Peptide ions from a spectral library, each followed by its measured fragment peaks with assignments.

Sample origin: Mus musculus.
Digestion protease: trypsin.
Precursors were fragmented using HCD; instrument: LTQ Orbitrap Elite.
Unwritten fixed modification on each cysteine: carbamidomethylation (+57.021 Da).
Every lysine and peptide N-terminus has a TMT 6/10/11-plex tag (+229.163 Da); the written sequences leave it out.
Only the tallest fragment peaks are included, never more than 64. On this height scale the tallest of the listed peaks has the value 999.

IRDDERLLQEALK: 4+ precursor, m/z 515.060
101.071 237 immonium Q
102.055 269 immonium E
110.071 374
120.081 128
147.113 93
218.150 125
230.170 800 tag ion
248.181 112
259.187 111
307.696 102 b3^2+
315.260 92 a1
316.701 88
329.218 91
338.859 115 b6^3+
365.208 317 b4^2+
367.221 116
374.235 123
376.276 999 y1
429.734 91 b5^2+
447.600 187
456.933 226 b9^3+
485.271 144
489.361 644 y2
490.615 378
499.267 501 b6-NH3^2+
499.945 270 b10^3+
500.286 99
507.781 111 b6^2+
523.628 143 b11^3+
529.314 168
541.810 311
555.809 376 b7-NH3^2+
560.396 446 y3
565.845 104
570.837 90
579.838 214
598.355 176
612.353 326 b8-NH3^2+
612.863 102
620.869 185 b8^2+
634.033 135
639.381 92
644.372 107
653.374 421
662.390 112
664.907 170 y9^2+
670.899 100
671.430 88 y4-H2O
676.377 215 b9-NH3^2+
684.896 100 b9^2+
689.438 219 y4
702.907 574
712.382 137 b4-NH3
726.905 165
729.412 147 b4
735.417 390
740.902 222 b10-NH3^2+
741.414 116
749.415 377 b10^2+
762.425 102
770.932 205 y11-H2O^2+
784.933 142 b11^2+
827.480 150
997.530 89 b6-NH3
Conf.: secure, 99%

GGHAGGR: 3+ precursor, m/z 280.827
100.051 25
110.071 999 immonium H
112.087 57 immonium R-NH3
113.071 17
115.050 15 int. GG
115.087 42
116.071 64
158.093 188 y1-NH3
167.093 46 int. GH-CO
172.108 28
173.092 27
175.119 155 y1
186.087 19 int. AGG
190.120 10
195.088 17 int. GH
197.103 12
198.088 17
209.103 13 int. HA
215.114 118 y2-NH3
218.137 18
219.146 10
224.114 25
226.641 12
227.143 592
229.130 15
230.171 43 tag ion
232.141 36 y2
241.140 45 b3^2+
247.140 12
249.133 48 y5^2+
254.126 25
259.197 47 a1
260.126 13
272.136 125 y3-NH3
277.644 15 y6^2+
283.031 22
287.192 159 b1
289.162 321 y3
295.152 12
296.154 19
297.149 14
298.160 15
299.062 539
300.224 11
306.155 14
316.219 365 a2
325.164 14
326.145 12
342.192 10 y4-H2O
343.173 56 y4-NH3
343.211 11
344.213 540 b2
360.199 429 y4
370.184 23
376.170 11
453.278 51 a3
481.272 31 b3
497.261 10 y5
Conf.: secure, 99%

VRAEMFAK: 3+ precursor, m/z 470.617
102.055 284 immonium E
104.053 447 immonium M
110.071 515
112.087 118 immonium R-NH3
115.087 117
120.081 854 immonium F
136.076 142
147.112 85
158.092 96
159.092 92
175.119 449
188.159 76
195.088 76
218.150 210
220.150 76
221.160 86
230.171 999 tag ion
243.173 148 b2^2+
248.181 94
253.093 95
267.117 95
268.119 162
289.135 117
290.136 134
329.213 228
343.214 258 b4^2+
376.277 457 y1
394.735 144
401.724 76
408.736 95 b5^2+
415.723 111
418.250 185
447.314 787 y2
448.235 83
468.263 128
468.321 206
468.773 139
482.274 81 b6^2+
482.771 94 b6^2+ isotope
503.342 114
511.359 106
526.792 181
531.337 188
539.350 336 b3-NH3
591.345 98
594.383 453 y3
626.362 211
626.861 475
630.403 115
640.399 189
668.395 596 b4-NH3
685.433 106
687.422 156
725.423 169 y4
799.435 204 b5-NH3
816.463 85 b5
935.539 75
936.545 100
946.506 74 b6-NH3
1006.575 112
1093.589 168
1094.588 191
1098.581 106
1099.602 114
Conf.: secure, 99%